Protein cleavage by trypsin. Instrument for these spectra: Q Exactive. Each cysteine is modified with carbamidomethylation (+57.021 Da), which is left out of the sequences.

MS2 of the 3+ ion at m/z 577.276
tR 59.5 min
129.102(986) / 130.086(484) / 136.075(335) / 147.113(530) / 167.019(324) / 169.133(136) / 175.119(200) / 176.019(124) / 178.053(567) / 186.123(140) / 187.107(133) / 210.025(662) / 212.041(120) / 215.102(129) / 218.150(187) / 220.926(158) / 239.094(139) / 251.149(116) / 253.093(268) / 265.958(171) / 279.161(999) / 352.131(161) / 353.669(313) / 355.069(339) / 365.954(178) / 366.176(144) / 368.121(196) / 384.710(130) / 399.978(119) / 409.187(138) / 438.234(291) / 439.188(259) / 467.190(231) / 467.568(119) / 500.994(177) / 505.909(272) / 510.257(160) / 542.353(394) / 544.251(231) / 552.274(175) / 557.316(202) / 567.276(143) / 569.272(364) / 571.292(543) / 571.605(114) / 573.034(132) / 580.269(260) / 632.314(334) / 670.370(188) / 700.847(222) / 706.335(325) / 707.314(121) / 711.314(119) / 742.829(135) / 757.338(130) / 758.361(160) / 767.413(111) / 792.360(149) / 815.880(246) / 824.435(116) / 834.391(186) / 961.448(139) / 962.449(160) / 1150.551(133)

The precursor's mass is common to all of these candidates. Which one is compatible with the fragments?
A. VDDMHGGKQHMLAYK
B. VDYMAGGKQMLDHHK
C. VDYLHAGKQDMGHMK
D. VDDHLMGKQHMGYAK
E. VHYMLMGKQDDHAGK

D, that is, VDDHLMGKQHMGYAK.

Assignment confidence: very strong
Peak labels:
y1-H2O: 129.102
y1-NH3: 130.086
Imm-Y: 136.075
y1: 147.113
a2: 187.107
b2: 215.102
y2: 218.150
internal-MGY: 352.131
y6++: 353.669
internal-DHL: 366.176
internal-DDH: 368.121
y7-NH3++: 409.187
y4: 438.234
b4: 467.190
y12+++: 467.568
y13+++: 505.909
y9++: 510.257
y14+++: 544.251
a5: 552.274
y5: 569.272
precursor-NH3+++: 571.605
b5: 580.269
y11++: 632.314
y12++: 700.847
y6: 706.335
b6: 711.314
y13++: 758.361
b14++: 792.360
y14++: 815.880
y7: 834.391
y10: 1150.551
Looks chimeric with: TERFGQGGAGPVGGQGPR/3 at m/z 576.62, with y1 175.119, y6 571.292, y8 767.413, y9 824.435, b10 961.448